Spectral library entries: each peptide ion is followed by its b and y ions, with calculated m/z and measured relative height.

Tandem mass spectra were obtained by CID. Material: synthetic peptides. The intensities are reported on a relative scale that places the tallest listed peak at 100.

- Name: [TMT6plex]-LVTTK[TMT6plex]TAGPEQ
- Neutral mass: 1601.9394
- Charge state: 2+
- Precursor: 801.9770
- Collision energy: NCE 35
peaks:
343.254;14 b1
373.172;4 y3
430.193;5 y4
442.323;12 b2
501.230;8 y5
530.795;2 y8^2
543.370;9 b3
551.865;14 b6^2
587.384;25 b7^2
602.278;5 y6
615.895;29 b8^2
644.418;4 b4
664.421;7 b9^2
728.942;100 b10^2
959.536;7 y7
1001.676;5 b5
1060.584;7 y8
1102.724;5 b6
1161.631;15 y9
1173.761;11 b7
1230.782;7 b8
1260.700;10 y10

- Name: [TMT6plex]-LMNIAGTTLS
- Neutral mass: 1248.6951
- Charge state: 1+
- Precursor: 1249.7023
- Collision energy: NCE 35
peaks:
474.295;17 b2
588.338;66 b3
701.422;77 b4
772.459;82 b5
829.480;41 b6
907.455;1 y9
930.528;78 b7
1031.576;82 b8
1144.660;100 b9

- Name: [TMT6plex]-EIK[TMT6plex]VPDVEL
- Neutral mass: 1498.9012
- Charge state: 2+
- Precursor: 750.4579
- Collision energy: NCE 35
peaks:
359.213;5 b1
464.815;11 b4^2
472.297;2 b2
475.240;1 y4
570.855;100 b6^2
572.293;7 y5
620.389;13 b7^2
671.361;6 y6
684.911;39 b8^2
829.555;4 b3
928.623;8 b4
1025.676;1 b5
1028.619;2 y7
1141.703;3 y8